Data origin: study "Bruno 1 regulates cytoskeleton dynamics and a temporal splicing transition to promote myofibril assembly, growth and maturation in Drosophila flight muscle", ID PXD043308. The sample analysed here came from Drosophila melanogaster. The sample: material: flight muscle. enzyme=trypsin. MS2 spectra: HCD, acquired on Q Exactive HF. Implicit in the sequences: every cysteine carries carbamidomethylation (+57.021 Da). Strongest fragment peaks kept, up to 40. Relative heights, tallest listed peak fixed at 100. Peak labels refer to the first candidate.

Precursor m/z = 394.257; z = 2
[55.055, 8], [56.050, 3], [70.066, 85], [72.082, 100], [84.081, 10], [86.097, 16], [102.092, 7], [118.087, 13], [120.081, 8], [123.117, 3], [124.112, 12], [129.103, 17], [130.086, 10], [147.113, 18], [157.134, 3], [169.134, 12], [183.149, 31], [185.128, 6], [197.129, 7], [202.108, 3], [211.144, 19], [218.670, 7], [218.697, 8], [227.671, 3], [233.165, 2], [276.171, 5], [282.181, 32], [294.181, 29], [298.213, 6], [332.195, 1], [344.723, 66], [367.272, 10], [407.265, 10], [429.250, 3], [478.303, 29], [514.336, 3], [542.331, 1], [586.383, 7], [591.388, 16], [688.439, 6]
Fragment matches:
m/z 70.066: P immonium
m/z 72.082: V immonium
m/z 84.081: K-17 immonium
m/z 86.097: L/I immonium
m/z 120.081: F immonium
m/z 129.103: y1-18
m/z 130.086: y1-17
m/z 147.113: y1
m/z 157.134: internal-LA-28
m/z 169.134: a2
m/z 183.149: internal-PL-28
m/z 185.128: internal-LA
m/z 197.129: b2
m/z 211.144: internal-PL
m/z 276.171: y2-18
m/z 282.181: internal-PLA
m/z 294.181: y2
m/z 298.213: internal-LAI
m/z 332.195: internal-AIF
m/z 344.723: y6^2
m/z 407.265: y3
m/z 478.303: y4
m/z 542.331: internal-PLAIF
m/z 591.388: y5
m/z 688.439: y6
Peptide candidates:
- VPLAIFK (confident, 99%)
Elemental formula: C40H66N8O8
Monoisotopic mass: 786.5004 Da
Share of listed intensity explained: 86%
Bond coverage: 6 of 6
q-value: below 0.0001
Residues the ladder does not order: none